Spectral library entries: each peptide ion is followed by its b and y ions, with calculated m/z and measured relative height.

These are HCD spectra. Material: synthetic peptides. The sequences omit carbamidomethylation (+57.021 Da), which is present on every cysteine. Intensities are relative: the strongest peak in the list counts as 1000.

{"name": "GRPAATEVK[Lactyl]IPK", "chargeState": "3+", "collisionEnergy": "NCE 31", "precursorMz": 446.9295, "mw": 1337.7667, "mz": [147.1128, 191.6135, 214.1299, 227.1321, 244.1656, 277.6559, 279.1865, 311.1826, 328.7207, 342.1772, 357.2496, 382.2197, 391.7114, 393.2420, 453.2568, 491.7694, 548.3115, 554.3045, 557.3657, 563.3293, 596.8379, 656.4341, 683.3471, 782.4155, 785.4767, 886.5244, 957.5615, 982.5316, 1095.6157], "intensity": [228, 2, 121, 115, 1000, 110, 31, 8, 80, 100, 248, 179, 12, 2, 578, 41, 75, 240, 483, 19, 11, 388, 385, 56, 163, 21, 2, 38, 1], "annotation": ["y1", "b4²⁺", "b2", "b5²⁺", "y2", "b6²⁺", "y4²⁺", "b3", "y5²⁺", "b7²⁺", "y3", "b4", "b8²⁺", "y6²⁺", "b5", "b9²⁺", "b10²⁺", "b6", "y4", "y10²⁺", "b11²⁺", "y5", "b7", "b8", "y6", "y7", "y8", "b9", "b10"]}

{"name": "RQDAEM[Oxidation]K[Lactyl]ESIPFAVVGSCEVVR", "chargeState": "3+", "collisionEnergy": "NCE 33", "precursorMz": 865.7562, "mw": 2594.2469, "mz": [175.1190, 274.1874, 285.1670, 373.2558, 400.1939, 471.2310, 474.2162, 502.2984, 538.7375, 582.2535, 600.2736, 638.7955, 747.3090, 806.3825, 947.4251, 1076.4677, 1163.4998, 1276.5837, 1373.6366, 1591.7421, 1690.8105], "intensity": [318, 46, 29, 80, 135, 53, 123, 48, 100, 86, 185, 39, 249, 284, 157, 119, 303, 1000, 32, 44, 45], "annotation": ["y1", "y2", "b2", "y3", "b3", "b4", "b7²⁺", "y4", "b8²⁺", "b9²⁺", "b5", "b10²⁺", "b6", "y7", "b7", "b8", "b9", "b10", "b11", "b13", "b14"]}

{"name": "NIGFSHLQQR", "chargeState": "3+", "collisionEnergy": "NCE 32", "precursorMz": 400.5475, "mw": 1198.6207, "mz": [175.1190, 216.1217, 228.1343, 272.6637, 285.1557, 303.1775, 341.1932, 384.7092, 385.2032, 431.2361, 458.2434, 486.7541, 519.2562, 543.2961, 544.3202, 681.3791, 768.4111, 769.3992, 915.4796, 972.5010], "intensity": [340, 9, 93, 46, 31, 108, 342, 418, 196, 345, 82, 1000, 5, 71, 358, 127, 195, 78, 2, 7], "annotation": ["y1", "y3²⁺", "b2", "y4²⁺", "b3", "y2", "y5²⁺", "y6²⁺", "b7²⁺", "y3", "y7²⁺", "y8²⁺", "b5", "y9²⁺", "y4", "y5", "y6", "b7", "y7", "y8"]}

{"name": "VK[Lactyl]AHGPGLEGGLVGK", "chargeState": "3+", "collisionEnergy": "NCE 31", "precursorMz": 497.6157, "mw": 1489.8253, "mz": [147.1128, 152.1050, 204.1343, 254.6475, 283.1583, 300.1918, 303.2027, 360.1954, 371.2289, 416.7374, 463.7689, 481.2587, 508.2878, 530.3297, 560.8091, 596.3276, 644.3564, 659.3723, 662.3621, 696.3857, 719.3835, 772.4564, 829.4778, 832.4676, 983.5520, 1075.5531, 1188.6372], "intensity": [1000, 29, 477, 110, 29, 170, 110, 97, 118, 23, 118, 216, 96, 146, 32, 27, 130, 151, 61, 93, 149, 26, 31, 78, 33, 5, 23], "annotation": ["y1", "y3²⁺", "y2", "b4²⁺", "b5²⁺", "b2", "y3", "b7²⁺", "b3", "b8²⁺", "y10²⁺", "b9²⁺", "b4", "y6", "y12²⁺", "y13²⁺", "b13²⁺", "y7", "b6", "y14²⁺", "b7", "y8", "y9", "b8", "y11", "b11", "b12"]}

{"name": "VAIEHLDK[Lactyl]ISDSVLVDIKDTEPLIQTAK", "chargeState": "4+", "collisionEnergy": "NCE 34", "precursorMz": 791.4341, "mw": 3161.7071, "mz": [147.1128, 171.1128, 218.1499, 284.1969, 319.1976, 385.7422, 447.2562, 489.7664, 550.2984, 560.3402, 589.8244, 622.3483, 663.3824, 673.4243, 678.8903, 690.8539, 736.4037, 770.4771, 778.4094, 785.9380, 842.4800, 892.0142, 899.5197, 917.4989, 935.5302, 978.5255, 993.0437, 1000.5673, 1036.5597, 1091.6095, 1115.5942, 1243.6892, 1356.7733, 1380.7006, 1471.8003], "intensity": [313, 257, 127, 71, 167, 220, 242, 252, 104, 172, 96, 169, 119, 127, 145, 128, 152, 772, 334, 269, 440, 151, 94, 77, 133, 1000, 141, 157, 348, 388, 493, 292, 93, 86, 195], "annotation": ["y1", "b2", "y2", "b3", "y3", "y7²⁺", "y4", "b8²⁺", "b5", "y5", "b10²⁺", "y11²⁺", "b6", "y6", "y12²⁺", "b12²⁺", "y13²⁺", "y7", "b7", "y14²⁺", "y15²⁺", "y16²⁺", "y8", "y24³⁺", "y17²⁺", "b8", "y18²⁺", "y9", "y19²⁺", "b9", "y10", "y11", "y12", "b12", "y13"]}

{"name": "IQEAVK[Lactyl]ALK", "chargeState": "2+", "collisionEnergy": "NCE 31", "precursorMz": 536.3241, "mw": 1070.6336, "mz": [147.1128, 242.1499, 260.1969, 315.7129, 331.2340, 351.2314, 371.1925, 463.2713, 479.7820, 531.3501, 630.4185, 701.4556, 830.4982], "intensity": [845, 530, 166, 51, 175, 38, 279, 6, 72, 280, 168, 281, 1000], "annotation": ["y1", "b2", "y2", "y5²⁺", "y3", "y6²⁺", "b3", "b8²⁺", "y8²⁺", "y4", "y5", "y6", "y7"]}

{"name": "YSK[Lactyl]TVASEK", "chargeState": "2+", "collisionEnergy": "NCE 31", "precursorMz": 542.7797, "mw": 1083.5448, "mz": [147.1128, 251.1026, 276.1554, 363.1874, 417.7320, 434.2245, 451.2187, 461.2480, 533.2930, 552.2664, 634.3406, 651.3348, 834.4567, 921.4888], "intensity": [469, 232, 113, 207, 204, 379, 120, 54, 617, 49, 1000, 51, 551, 557], "annotation": ["y1", "b2", "y2", "y3", "y7²⁺", "y4", "b3", "y8²⁺", "y5", "b4", "y6", "b5", "y7", "y8"]}

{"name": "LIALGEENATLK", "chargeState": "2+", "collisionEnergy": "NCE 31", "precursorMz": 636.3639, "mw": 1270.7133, "mz": [147.1128, 227.1754, 260.1969, 298.2125, 338.1872, 361.2445, 411.2966, 431.2193, 432.2816, 487.7613, 546.3246, 675.3672, 726.4033, 804.4098, 861.4312, 911.4833, 974.5153, 1012.5309, 1045.5524, 1125.6150, 1158.6365], "intensity": [1000, 759, 322, 493, 77, 67, 18, 14, 31, 7, 126, 81, 12, 106, 596, 26, 189, 10, 587, 3, 49], "annotation": ["y1", "b2", "y2", "b3", "y6²⁺", "y3", "b4", "y8²⁺", "y4", "y9²⁺", "y5", "y6", "b7", "y7", "y8", "b9", "y9", "b10", "y10", "b11", "y11"]}

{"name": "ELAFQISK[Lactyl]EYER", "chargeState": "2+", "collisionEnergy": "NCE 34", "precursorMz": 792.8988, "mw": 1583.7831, "mz": [175.1190, 243.1339, 304.1616, 314.1711, 467.2249, 562.7828, 589.2980, 596.2675, 641.3217, 796.3835, 883.4156, 996.4996, 1124.5582, 1271.6266, 1342.6637], "intensity": [310, 433, 64, 236, 183, 19, 26, 123, 24, 197, 1000, 772, 578, 389, 258], "annotation": ["y1", "b2", "y2", "b3", "y3", "y8²⁺", "b5", "y4", "b10²⁺", "y5", "y6", "y7", "y8", "y9", "y10"]}

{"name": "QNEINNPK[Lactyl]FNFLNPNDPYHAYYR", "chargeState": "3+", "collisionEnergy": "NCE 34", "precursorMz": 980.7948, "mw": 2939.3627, "mz": [175.1190, 243.1088, 338.1823, 355.1745, 372.1514, 485.2325, 485.2354, 501.2456, 572.2827, 599.2784, 599.7675, 648.2938, 705.3153, 709.3416, 713.3213, 810.3741, 872.4050, 965.9472, 969.4577, 1010.4902, 1084.4846, 1114.5316, 1198.5276, 1220.5695, 1295.5803, 1409.6233, 1522.7074, 1669.7758, 1783.8187, 1930.8871], "intensity": [137, 122, 57, 29, 190, 89, 89, 122, 174, 23, 20, 174, 41, 140, 28, 22, 42, 27, 1000, 21, 97, 78, 72, 19, 571, 209, 89, 29, 29, 27], "annotation": ["y1", "b2", "y2", "y5²⁺", "b3", "y7²⁺", "b4", "y3", "y4", "b5", "y9²⁺", "y10²⁺", "y11²⁺", "y5", "b6", "b7", "y6", "y15²⁺", "y7", "b8", "y8", "y17²⁺", "y9", "b20²⁺", "y10", "y11", "y12", "y13", "y14", "y15"]}

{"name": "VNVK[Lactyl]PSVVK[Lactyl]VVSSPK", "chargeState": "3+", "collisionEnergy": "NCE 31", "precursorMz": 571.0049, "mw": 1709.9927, "mz": [147.1128, 214.1186, 244.1656, 331.1976, 398.7318, 418.2296, 448.2660, 513.3031, 517.2980, 551.3293, 616.3665, 699.9138, 796.4564, 816.4825, 895.5247, 915.5510, 1014.6194, 1101.6514, 1198.7042], "intensity": [905, 276, 582, 168, 32, 340, 169, 517, 298, 15, 1000, 34, 192, 370, 98, 261, 27, 92, 66], "annotation": ["y1", "b2", "y2", "y3", "b7²⁺", "y4", "b8²⁺", "b4", "y5", "y10²⁺", "y6", "y12²⁺", "b7", "y7", "b8", "y8", "y9", "y10", "y11"]}

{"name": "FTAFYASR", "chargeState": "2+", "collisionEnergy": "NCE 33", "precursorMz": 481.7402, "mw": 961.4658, "mz": [175.1190, 248.6293, 249.1234, 262.1510, 320.1605, 322.1635, 333.1881, 496.2514, 643.3198, 714.3569, 815.4046], "intensity": [143, 5, 123, 39, 36, 14, 154, 415, 503, 1000, 346], "annotation": ["y1", "y4²⁺", "b2", "y2", "b3", "y5²⁺", "y3", "y4", "y5", "y6", "y7"]}

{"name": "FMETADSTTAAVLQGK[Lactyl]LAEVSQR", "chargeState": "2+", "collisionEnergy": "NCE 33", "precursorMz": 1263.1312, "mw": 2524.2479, "mz": [175.1190, 279.1162, 390.2096, 489.2780, 618.3206, 689.3577, 802.4418, 1059.5793, 1187.6378, 1300.7219, 1399.7904, 1470.8275, 1541.8646, 1642.9122, 1830.9919], "intensity": [314, 126, 421, 253, 155, 359, 195, 875, 504, 1000, 325, 561, 292, 299, 251], "annotation": ["y1", "b2", "y3", "y4", "y5", "y6", "y7", "y9", "y10", "y11", "y12", "y13", "y14", "y15", "y17"]}

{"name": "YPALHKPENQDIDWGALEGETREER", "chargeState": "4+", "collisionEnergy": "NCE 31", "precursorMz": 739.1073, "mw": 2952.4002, "mz": [175.1190, 261.1234, 304.1616, 332.1605, 345.6801, 397.1984, 410.2014, 416.2056, 438.7121, 445.2445, 468.7505, 503.2334, 525.7720, 554.2690, 559.7755, 595.2940, 623.8047, 647.3148, 650.3232, 673.3118, 690.3529, 703.8568, 710.3984, 712.3446, 716.8444, 748.6769, 761.3702, 774.3578, 791.3753, 819.3955, 830.8999, 837.0616, 876.4170, 882.9207, 888.4134, 898.4353, 918.4392, 930.7863, 936.4938, 1005.4596, 1009.4641, 1073.9855, 1122.5118, 1186.5593, 1246.6022, 1293.6222, 1311.6307, 1432.6815], "intensity": [406, 256, 304, 181, 73, 49, 16, 7, 47, 90, 23, 11, 16, 21, 14, 101, 444, 354, 16, 113, 89, 51, 54, 103, 729, 240, 35, 1000, 141, 75, 172, 209, 97, 34, 320, 156, 99, 120, 43, 19, 45, 92, 616, 126, 19, 58, 34, 14], "annotation": ["y1", "b2", "y2", "b3", "y5²⁺", "y10³⁺", "y6²⁺", "y11³⁺", "y7²⁺", "b4", "b8²⁺", "y8²⁺", "b9²⁺", "y14³⁺", "y9²⁺", "y10²⁺", "y11²⁺", "b11²⁺", "b17³⁺", "y17³⁺", "y5", "b12²⁺", "b6", "b19³⁺", "y12²⁺", "y19³⁺", "b13²⁺", "y13²⁺", "y20³⁺", "y6", "y14²⁺", "y21³⁺", "y7", "b15²⁺", "y15²⁺", "y23³⁺", "b16²⁺", "y24³⁺", "b8", "y8", "y17²⁺", "y18²⁺", "y19²⁺", "y20²⁺", "y11", "b11", "y22²⁺", "y12"]}